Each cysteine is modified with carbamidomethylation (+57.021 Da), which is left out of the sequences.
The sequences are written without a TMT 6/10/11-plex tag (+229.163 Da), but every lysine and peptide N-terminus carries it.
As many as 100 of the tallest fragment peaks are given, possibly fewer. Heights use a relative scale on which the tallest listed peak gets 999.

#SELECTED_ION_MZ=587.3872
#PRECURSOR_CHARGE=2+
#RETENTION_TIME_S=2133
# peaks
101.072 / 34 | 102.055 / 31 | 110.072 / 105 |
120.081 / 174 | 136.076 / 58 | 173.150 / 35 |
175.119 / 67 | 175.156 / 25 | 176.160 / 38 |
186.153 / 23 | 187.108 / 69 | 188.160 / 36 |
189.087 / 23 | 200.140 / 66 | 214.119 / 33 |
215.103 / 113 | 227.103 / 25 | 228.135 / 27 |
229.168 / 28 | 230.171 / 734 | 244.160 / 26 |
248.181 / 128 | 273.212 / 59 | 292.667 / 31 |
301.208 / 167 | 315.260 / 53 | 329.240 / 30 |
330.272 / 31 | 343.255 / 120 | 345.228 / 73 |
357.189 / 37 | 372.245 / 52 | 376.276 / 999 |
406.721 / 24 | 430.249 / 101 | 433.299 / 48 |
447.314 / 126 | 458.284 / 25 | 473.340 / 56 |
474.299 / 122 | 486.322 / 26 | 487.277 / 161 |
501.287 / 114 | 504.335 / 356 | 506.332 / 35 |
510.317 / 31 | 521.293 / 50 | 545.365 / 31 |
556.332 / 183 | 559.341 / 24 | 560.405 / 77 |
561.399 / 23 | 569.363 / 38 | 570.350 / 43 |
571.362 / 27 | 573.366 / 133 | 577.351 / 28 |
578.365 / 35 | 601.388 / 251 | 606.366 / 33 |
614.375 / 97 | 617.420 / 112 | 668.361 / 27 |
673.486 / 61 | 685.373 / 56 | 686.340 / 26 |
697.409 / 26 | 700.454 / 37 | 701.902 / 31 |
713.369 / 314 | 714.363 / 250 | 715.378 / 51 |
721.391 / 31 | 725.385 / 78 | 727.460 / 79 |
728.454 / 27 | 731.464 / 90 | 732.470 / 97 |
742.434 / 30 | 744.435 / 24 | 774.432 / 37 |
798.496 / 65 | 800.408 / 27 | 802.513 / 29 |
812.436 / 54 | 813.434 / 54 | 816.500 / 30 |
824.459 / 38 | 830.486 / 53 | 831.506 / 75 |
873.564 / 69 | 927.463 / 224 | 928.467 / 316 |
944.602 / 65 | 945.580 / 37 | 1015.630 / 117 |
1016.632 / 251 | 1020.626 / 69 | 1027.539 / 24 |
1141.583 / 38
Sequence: AAELLAK [0.99]
Mods: only the fixed ones; Calculated mass: 1172.7535 Da; Share of listed intensity explained: 31%; Cleavages seen: 6 of 6; Observed mass: 1172.760 Da; Order not shown by the fragments: none
Marked peaks:
376.276: y1
230.171: tag ion
301.208: b1
447.314: y2
501.287: b3
614.375: b4
727.460: b5
560.405: y3
873.564: y6
798.496: b6
673.486: y4
273.212: a1
372.245: b2
102.055: imm E
802.513: y5
Probable second peptide in the scan: AEGPEVDVNLQK, 3+, precursor 586.34. Ions: b2 430.249, b3 487.277, y2 504.335, y3 617.420, b5 713.369, y4 731.464, b6 812.436, b7 927.463

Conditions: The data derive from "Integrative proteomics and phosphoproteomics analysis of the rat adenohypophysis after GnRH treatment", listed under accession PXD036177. The sample originates from Rattus norvegicus. Sample conditions: material: adenohypophysis; multiplexed conditions: negative control and GnRH (gonadorelin) treated. Enzyme: trypsin. Peptides were fragmented with HCD and the spectra were recorded on Q Exactive HF.